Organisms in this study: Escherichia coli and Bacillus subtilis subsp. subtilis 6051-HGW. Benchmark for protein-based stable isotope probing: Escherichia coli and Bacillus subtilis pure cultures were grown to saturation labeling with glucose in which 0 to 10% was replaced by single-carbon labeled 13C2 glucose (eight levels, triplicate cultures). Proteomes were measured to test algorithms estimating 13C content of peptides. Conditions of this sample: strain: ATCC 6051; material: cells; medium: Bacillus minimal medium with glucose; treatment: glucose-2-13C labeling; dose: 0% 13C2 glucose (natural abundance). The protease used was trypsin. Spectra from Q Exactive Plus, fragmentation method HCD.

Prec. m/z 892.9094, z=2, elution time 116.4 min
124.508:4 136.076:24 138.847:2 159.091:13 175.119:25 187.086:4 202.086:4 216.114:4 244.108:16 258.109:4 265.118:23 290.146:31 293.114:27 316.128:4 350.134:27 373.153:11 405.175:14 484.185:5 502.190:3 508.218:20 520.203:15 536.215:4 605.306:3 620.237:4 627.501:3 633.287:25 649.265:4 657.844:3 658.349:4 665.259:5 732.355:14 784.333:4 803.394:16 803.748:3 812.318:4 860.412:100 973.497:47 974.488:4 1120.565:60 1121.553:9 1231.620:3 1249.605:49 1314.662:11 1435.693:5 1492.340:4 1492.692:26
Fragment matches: 136.076 is imm Y, 159.091 is imm W, 175.119 is y1+, 216.114 is internal-GW-CO, 244.108 is internal-GW, 265.118 is a2+, 290.146 is y2+, 293.114 is b2+, 316.128 is internal-WE, 350.134 is b3+, 373.153 is internal-EGW, 405.175 is y3+, 502.190 is y4-H2O+, 508.218 is a4+, 520.203 is y4+, 536.215 is b4+, 633.287 is y5+, 665.259 is b5+, 732.355 is y6+, 784.333 is a6+, 803.394 is y7+, 812.318 is b6+, 860.412 is y8+, 973.497 is y9+, 1120.565 is y10+, 1249.605 is y11+, 1435.693 is y12+, 1492.692 is y13+
Top candidate: YEGWEFLGAVLDDDR
Certainty: almost certain, 99%
Modifications: none
Molecular formula: C81H113N19O27
Monoisotopic mass: 1783.8053 Da
Precursor error: -0.6 ppm
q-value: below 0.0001
Residues the ladder does not order: Y1-E2